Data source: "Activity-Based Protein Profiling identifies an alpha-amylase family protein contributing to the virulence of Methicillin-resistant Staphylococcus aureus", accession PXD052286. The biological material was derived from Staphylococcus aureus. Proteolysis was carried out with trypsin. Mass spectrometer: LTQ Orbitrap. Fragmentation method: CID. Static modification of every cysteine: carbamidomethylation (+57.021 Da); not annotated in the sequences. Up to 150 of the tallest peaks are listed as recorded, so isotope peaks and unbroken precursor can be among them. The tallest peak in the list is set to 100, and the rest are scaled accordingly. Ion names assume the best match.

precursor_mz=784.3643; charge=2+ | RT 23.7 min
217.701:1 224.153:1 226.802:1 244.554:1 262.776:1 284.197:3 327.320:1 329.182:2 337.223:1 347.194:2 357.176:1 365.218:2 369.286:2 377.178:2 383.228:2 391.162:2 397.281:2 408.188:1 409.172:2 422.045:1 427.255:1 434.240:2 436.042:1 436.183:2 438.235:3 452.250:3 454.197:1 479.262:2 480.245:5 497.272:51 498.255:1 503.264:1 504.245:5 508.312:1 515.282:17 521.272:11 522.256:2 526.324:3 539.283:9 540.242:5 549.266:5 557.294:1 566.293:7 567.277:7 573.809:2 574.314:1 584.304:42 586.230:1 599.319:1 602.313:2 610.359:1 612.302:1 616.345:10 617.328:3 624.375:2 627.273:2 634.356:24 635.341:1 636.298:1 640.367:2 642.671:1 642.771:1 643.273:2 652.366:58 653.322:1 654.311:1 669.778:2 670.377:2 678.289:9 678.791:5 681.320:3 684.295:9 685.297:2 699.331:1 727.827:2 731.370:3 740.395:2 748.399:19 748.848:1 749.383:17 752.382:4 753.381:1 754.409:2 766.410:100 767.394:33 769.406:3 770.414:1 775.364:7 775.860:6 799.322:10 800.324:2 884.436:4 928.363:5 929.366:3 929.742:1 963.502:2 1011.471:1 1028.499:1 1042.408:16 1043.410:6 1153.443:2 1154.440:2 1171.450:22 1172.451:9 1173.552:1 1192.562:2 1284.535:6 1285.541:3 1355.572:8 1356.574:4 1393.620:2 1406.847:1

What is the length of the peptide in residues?
Length: 14 residues.

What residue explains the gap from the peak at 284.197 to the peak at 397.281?
Observed 113.084, residue mass 113.084, matched to leucine or isoleucine (L/I).

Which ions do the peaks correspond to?
y3 377.178, y4 540.242, y5 627.273, y6 684.295, y7 799.322, y8 928.363, y9 1042.408, y10 1171.450, y10 2+ 586.230, y11 1284.535, y11 2+ 642.771, y12 1355.572, y12 2+ 678.289, y13 2+ 727.827, b3 284.197, b4 397.281, b5 526.324, b6 640.367, b7 769.406, b8 884.436, b10 1028.499, b13 1393.620, y7-H2O 2+ 391.162, y10-H2O 1153.443, y12-NH3 2+ 669.778, b5-H2O 508.312, b7-NH3 752.382, b10-NH3 1011.471, b11-H2O 1173.552, a4 369.286, precursor-H2O 2+ 775.364, int IEN 357.176, y11 2+ iso1 643.273, y12 2+ iso1 678.791, y6 iso1 685.297, b7-NH3 iso1 753.381, b7 iso1 770.414, precursor-H2O 2+ iso1 775.860, y7 iso1 800.324, y8 iso1 929.366, y9 iso1 1043.410, y10-H2O iso1 1154.440, y10 iso1 1172.451, y11 iso1 1285.541, y12 iso1 1356.574

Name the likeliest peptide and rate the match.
{"LVAIENEDGSYSDR": "99%"}

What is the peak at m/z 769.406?
m/z 769.406 is identified as b7, representing the first 7 residues (LVAIENE), charge 1+.

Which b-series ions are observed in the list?
b3, b4, b5, b6, b7, b8, b10 and b13.